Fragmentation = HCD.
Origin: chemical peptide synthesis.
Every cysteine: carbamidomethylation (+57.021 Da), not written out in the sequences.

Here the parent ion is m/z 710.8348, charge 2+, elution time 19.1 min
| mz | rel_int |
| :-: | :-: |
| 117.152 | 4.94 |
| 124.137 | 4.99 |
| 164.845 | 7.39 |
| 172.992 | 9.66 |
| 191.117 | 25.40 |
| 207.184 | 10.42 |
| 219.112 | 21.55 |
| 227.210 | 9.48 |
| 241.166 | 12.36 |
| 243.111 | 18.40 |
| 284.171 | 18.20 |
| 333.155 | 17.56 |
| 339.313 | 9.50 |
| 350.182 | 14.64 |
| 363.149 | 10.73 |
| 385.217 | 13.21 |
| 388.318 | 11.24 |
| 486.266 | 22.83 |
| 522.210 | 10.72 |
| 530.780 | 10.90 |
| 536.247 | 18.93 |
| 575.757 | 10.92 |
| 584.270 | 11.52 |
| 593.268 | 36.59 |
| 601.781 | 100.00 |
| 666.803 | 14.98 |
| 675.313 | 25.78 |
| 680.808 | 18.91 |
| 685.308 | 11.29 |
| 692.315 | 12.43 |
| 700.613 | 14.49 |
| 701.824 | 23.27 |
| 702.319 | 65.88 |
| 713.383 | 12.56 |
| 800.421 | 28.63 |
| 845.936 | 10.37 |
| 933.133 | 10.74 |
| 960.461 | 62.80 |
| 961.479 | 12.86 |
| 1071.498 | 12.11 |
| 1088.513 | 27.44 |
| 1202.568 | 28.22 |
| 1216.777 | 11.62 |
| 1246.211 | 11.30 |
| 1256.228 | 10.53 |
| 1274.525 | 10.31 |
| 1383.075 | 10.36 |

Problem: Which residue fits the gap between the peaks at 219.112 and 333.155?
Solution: The residue mass of asparagine (N) is 114.043, which matches the gap of 114.043.

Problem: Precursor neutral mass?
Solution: Multiplying (m/z − 1.00728) by 2 gives a neutral mass of 1419.655 Da.

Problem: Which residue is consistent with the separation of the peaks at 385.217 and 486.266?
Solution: Gap 101.049: threonine (T), residue mass 101.048.

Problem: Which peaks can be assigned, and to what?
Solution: y2 +HK = 284.17 | y3 +T = 385.22 | y4 +T = 486.27 | y6 +NL = 713.38 | y7 +S = 800.42 | y8 +C = 960.46 | y9 +Q = 1088.51 | y10 +N = 1202.57 | y10^2 = 601.78 | y11^2 +F = 675.31 | b2 +AF = 219.11 | b3 +N = 333.16 | y9-17 = 1071.50 | y9-17^2 = 536.25 | y10-17^2 = 593.27 | y11-17^2 = 666.80 | a2 = 191.12 | prec-18^2 = 701.82 | prec-17^2 = 702.32

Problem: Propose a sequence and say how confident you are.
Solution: {"AFNQCSNLTTHK": "99%"}